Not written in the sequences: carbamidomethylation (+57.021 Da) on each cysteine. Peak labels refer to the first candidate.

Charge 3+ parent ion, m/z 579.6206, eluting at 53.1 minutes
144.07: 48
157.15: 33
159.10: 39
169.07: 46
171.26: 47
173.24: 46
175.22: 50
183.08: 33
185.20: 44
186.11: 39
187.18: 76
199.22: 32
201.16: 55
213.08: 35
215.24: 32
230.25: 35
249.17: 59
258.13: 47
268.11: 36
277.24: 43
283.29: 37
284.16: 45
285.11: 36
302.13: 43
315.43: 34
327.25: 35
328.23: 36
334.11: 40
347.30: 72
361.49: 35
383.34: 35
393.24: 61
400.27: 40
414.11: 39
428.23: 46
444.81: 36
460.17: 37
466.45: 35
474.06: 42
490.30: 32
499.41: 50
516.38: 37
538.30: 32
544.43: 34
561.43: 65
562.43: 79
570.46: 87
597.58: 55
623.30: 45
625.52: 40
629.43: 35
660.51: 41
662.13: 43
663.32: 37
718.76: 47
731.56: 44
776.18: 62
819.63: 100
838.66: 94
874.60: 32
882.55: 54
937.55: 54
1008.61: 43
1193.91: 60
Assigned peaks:
  175.22 y(1)
  393.24 y(3)
  623.30 y(5)
  937.55 y(8)
  1008.61 y(9)
  597.58 y(11)++
  662.13 y(12)++
  718.76 y(13)++
  776.18 y(14)++
  819.63 y(15)++
  187.18 b(2)
  302.13 b(3)
  544.43 b(5)
  157.15 y(1)-H2O
  159.10 a(2)
Rank 1: VSDLEANAVSKDDFAR [almost certain, 99%]
Molecular formula: C73H117N21O28 | Monoisotopic mass: 1735.8377 Da | Error: +1.3 ppm | Intensity explained: 27% | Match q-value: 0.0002 | Taxon: Deinococcus radiodurans | Precursor neutral mass: 1735.840 Da | Residues whose order the peaks leave open: A6-N7, V9-K11, F14-A15

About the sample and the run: The proteins were cleaved with trypsin. Fragmentation used: HCD. Fragment m/z values are accurate only to about 0.5.